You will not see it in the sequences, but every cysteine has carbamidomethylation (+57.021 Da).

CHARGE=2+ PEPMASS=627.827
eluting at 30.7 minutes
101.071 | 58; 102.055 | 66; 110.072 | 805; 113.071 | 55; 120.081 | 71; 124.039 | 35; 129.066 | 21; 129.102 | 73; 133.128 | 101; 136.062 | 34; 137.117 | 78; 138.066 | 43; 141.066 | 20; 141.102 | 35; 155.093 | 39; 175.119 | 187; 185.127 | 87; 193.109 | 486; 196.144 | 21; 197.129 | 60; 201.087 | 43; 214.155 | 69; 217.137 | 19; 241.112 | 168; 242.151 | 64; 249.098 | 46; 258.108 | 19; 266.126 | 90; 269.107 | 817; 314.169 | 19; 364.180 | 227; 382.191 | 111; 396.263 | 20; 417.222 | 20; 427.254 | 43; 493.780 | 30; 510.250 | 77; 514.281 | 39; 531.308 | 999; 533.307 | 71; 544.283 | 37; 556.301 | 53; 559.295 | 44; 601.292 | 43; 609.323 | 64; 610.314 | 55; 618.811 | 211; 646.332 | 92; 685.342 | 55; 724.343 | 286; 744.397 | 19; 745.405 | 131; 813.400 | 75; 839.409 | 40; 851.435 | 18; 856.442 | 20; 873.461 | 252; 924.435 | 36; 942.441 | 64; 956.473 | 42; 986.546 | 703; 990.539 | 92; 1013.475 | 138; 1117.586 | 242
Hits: {"HMLQVDPMKR": "99%"}
Modifications: none | Molecular formula: C53H91N17O14S2 | Calculated monoisotopic mass: 1253.6373 Da | Share of listed intensity explained: 67% | Species: Homo sapiens | Neutral mass: 1253.639 Da | Order taken from the database: P7-K9
Annotation:
mz,ion
531.31,y4
269.11,b2
110.07,immonium H
986.55,y8
724.34,b6
873.46,y7
1117.59,y9
364.18,b3-H2O
175.12,y1
241.11,a2
745.41,y6
382.19,b3
646.33,y5
510.25,b4
214.16,internal-LQ-CO
242.15,internal-LQ
609.32,b5
101.07,immonium Q
559.30,y9++
514.28,y4-NH3
493.78,y8++
856.44,y7-NH3

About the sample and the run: This sample is of Homo sapiens origin. Sample details: extract: whole proteome; method: triplex SILAC (light/medium/heavy), basic reversed-phase fractionation, Q Exactive; silac mix: light DMSO, medium lenalidomide 1 uM, heavy lenalidomide 10 uM; fraction: 04. The protease here was trypsin. The data were collected using HCD fragmentation.